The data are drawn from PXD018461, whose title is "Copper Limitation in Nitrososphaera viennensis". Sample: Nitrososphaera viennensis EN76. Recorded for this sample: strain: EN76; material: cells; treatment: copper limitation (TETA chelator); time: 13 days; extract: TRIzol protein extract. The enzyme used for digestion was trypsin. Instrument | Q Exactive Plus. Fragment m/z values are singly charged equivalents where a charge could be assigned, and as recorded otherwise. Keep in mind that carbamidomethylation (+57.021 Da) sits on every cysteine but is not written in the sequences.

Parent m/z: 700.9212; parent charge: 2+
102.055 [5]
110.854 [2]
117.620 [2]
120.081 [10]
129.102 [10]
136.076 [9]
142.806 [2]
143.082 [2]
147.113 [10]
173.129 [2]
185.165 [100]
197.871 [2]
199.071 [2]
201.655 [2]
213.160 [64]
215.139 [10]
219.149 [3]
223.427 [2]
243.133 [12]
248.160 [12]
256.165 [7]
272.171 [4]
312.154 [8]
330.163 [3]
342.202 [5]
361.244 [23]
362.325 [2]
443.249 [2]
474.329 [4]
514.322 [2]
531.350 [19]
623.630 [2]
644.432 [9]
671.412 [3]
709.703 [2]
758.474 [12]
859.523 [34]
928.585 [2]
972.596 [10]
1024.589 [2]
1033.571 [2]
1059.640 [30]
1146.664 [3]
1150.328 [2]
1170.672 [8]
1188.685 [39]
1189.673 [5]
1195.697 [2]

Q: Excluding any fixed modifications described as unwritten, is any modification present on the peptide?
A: None.

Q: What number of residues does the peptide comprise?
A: A total of 13 residues.

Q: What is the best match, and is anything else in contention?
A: VLESLTNLGILTK - 99%

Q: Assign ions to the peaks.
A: y1 (147.113); y2 (248.160); y3 (361.244); y4 (474.329); y5 (531.350); y6 (644.432); y7 (758.474); y8 (859.523); y10 (1059.640); y11 (1188.685); b2 (213.160); b3 (342.202); y1-H2O (129.102); y5-NH3 (514.322); y11-H2O (1170.672); a2 (185.165); int(LT) (215.139); int(LE) (243.133); int(LES-H2O) (312.154); int(LES) (330.163); int(LESL) (443.249); immonium E (102.055)

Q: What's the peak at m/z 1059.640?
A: That peak, m/z 1059.640, is y10: the last 10 residues (SLTNLGILTK), charge 1+.

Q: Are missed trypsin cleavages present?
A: No.